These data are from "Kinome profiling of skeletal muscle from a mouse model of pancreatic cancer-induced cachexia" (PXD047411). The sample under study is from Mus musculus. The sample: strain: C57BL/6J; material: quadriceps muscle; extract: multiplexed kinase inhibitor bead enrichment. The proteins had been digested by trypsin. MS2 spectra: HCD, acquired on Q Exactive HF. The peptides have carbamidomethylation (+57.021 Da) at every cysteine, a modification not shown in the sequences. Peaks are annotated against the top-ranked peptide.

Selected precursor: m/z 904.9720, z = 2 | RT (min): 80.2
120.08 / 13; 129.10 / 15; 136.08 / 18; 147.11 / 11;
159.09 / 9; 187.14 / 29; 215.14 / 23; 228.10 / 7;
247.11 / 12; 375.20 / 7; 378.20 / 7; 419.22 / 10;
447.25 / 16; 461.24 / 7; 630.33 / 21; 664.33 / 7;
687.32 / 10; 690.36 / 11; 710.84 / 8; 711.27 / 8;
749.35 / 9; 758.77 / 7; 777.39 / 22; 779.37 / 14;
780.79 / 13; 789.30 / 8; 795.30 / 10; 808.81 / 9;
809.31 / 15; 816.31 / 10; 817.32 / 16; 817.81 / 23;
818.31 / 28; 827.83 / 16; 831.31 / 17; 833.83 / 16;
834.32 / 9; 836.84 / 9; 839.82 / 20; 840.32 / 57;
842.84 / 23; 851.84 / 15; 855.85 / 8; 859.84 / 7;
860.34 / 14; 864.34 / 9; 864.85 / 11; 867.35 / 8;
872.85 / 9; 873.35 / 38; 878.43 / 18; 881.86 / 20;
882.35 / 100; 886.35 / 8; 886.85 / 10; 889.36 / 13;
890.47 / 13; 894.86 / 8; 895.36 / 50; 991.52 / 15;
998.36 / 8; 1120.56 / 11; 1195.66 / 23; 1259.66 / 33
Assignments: y1 147.11 | y4 447.25 | y11 1259.66 | y11++ 630.33 | b2 215.14 | b3 378.20 | y1-H2O 129.10 | y11-CH4SO 1195.66 | b4-H2O 461.24 | a2 187.14 | imm Y 136.08
Suggested sequence: TIYTAPLDM(ox)IQVTQAK - strong
Theoretical neutral mass: 1807.9390 Da
Bond coverage: 5 of 15
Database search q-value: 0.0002
Source protein: Nebulin (Neb, A0A571BF58)
Position in protein: 886-901
Species: Mus musculus
Residues the ladder does not order: T1-I2, T4-A5, P6-V12, T13-A15